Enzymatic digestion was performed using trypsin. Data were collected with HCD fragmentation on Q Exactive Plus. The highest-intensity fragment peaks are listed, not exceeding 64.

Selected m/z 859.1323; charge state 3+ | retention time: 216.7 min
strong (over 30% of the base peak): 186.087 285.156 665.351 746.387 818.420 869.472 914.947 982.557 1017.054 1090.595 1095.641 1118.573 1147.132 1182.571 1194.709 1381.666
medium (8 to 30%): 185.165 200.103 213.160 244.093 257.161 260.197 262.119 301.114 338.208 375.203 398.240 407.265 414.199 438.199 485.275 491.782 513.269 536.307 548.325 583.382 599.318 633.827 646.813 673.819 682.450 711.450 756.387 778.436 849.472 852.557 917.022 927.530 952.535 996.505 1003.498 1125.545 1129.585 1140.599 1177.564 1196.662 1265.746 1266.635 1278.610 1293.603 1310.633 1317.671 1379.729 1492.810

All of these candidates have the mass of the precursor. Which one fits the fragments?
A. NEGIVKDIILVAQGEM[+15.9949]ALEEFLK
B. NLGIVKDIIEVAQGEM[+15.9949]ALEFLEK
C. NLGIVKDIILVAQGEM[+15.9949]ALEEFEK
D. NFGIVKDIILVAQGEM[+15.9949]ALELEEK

A, sequence NEGIVKDIILVAQGEM[+15.9949]ALEEFLK. Series b and y, matched ions: 23 for A, 15 for B, 2 for C and 2 for D.

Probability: 90%
Peak assignments: 260.197 is y2, 407.265 is y3, 536.307 is y4, 665.351 is y5, 778.436 is y6, 849.472 is y7, 996.505 is y8, 1125.545 is y9, 1182.571 is y10, 1310.633 is y11, 1381.666 is y12, 244.093 is b2, 301.114 is b3, 414.199 is b4, 513.269 is b5, 756.387 is b7, 869.472 is b8, 982.557 is b9, 491.782 is b9²⁺, 1095.641 is b10, 548.325 is b10²⁺, 1194.709 is b11, 1265.746 is b12, 1118.573 is y10-CH4SO, 1293.603 is y11-NH3, 646.813 is y11-H2O²⁺, 1317.671 is y12-CH4SO, 485.275 is a5, 185.165 is internal-IV-CO, 186.087 is internal-QG, 200.103 is internal-AQ, 213.160 is internal-IV